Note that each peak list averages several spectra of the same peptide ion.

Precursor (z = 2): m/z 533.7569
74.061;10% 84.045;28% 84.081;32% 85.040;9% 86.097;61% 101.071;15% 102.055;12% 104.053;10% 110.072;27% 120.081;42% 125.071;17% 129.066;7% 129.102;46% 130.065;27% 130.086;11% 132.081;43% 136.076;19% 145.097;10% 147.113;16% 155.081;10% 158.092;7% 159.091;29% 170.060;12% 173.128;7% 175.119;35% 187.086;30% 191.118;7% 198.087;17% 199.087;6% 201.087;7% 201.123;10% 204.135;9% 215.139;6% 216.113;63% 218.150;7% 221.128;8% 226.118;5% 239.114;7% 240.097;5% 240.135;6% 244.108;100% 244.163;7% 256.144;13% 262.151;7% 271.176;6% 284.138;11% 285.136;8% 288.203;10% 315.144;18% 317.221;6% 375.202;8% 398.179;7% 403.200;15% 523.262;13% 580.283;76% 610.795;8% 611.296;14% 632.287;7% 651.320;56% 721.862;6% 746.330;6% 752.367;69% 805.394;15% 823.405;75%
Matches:
* GWATAGGSGFR | 0.99
Mods: none
Elemental formula: C47H67N15O14
Monoisotopic mass: 1065.4992 Da
Bond coverage: 6 of 10
From protein: Small ribosomal subunit protein uS11 (rpsK, P0A7R9)
Position in protein: 43-53
Taxon: Escherichia coli
Interpreted peaks:
74.06	imm. T
101.07	int AG-CO
120.08	imm. F
129.07	int AG
158.09	y1-NH3
159.09	imm. W
175.12	y1
216.11	a2
244.11	b2
315.14	b3
398.18	b4-H2O
403.20	y9-H2O++
523.26	y5
580.28	y6
651.32	y7
752.37	y8
805.39	y9-H2O
823.41	y9

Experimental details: Taxon: Escherichia coli. Fragmentation method: HCD.